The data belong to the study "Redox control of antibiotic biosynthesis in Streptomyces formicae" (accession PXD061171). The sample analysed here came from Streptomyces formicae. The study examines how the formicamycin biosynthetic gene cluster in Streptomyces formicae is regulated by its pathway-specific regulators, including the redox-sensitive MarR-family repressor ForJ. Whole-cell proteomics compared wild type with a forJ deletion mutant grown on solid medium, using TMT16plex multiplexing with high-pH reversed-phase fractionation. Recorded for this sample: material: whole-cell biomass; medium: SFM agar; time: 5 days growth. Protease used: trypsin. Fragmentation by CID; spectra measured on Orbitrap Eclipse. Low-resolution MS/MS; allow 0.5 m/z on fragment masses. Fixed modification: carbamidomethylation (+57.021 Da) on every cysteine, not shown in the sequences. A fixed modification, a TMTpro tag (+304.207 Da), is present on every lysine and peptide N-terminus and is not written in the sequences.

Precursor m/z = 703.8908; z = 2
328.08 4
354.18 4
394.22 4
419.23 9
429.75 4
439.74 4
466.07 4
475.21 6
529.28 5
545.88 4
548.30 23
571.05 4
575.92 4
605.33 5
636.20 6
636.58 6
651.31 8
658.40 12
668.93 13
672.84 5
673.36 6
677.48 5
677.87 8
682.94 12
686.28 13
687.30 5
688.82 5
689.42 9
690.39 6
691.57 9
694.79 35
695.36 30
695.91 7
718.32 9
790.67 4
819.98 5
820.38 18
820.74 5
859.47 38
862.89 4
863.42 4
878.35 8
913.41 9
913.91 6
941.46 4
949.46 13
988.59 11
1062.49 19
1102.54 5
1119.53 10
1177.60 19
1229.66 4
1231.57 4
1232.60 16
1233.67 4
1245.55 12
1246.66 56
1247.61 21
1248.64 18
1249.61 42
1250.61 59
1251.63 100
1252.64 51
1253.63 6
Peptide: NEGLCALGLR
Certainty: near certain
Modifications: only the fixed ones
Monoisotopic mass: 1405.7672 Da
Precursor mass error: -0.1 ppm
Explained intensity: 26%
From protein: Dienelactone hydrolase family protein (KY5_6359, A0A291QIM3)
Protein positions: 184-193
Species: Streptomyces formicae
Neutral mass: 1405.767 Da
Residues whose order the peaks leave open: none
Identified fragments:
328.08 4 y3-NH3
354.18 4 none
394.22 4 none
419.23 9 b1
429.75 4 none
439.74 4 none
466.07 4 none
475.21 6 none
529.28 5 y5
545.88 4 none
548.30 23 b2
571.05 4 none
575.92 4 none
605.33 5 b3
636.20 6 none
636.58 6 none
651.31 8 none
658.40 12 none
668.93 13 none
672.84 5 none
673.36 6 none
677.48 5 none
677.87 8 none
682.94 12 none
686.28 13 none
687.30 5 none
688.82 5 none
689.42 9 y6
690.39 6 none
691.57 9 none
694.79 35 parent-H2O²⁺
695.36 30 none
695.91 7 none
718.32 9 b4
790.67 4 none
819.98 5 none
820.38 18 none
820.74 5 none
859.47 38 y8
862.89 4 none
863.42 4 none
878.35 8 b5
913.41 9 none
913.91 6 none
941.46 4 none
949.46 13 b6
988.59 11 y9
1062.49 19 b7
1102.54 5 b8-NH3
1119.53 10 b8
1177.60 19 none
1229.66 4 none
1231.57 4 none
1232.60 16 b9
1233.67 4 b9 M+1
1245.55 12 none
1246.66 56 none
1247.61 21 none
1248.64 18 none
1249.61 42 none
1250.61 59 none
1251.63 100 none
1252.64 51 none
1253.63 6 none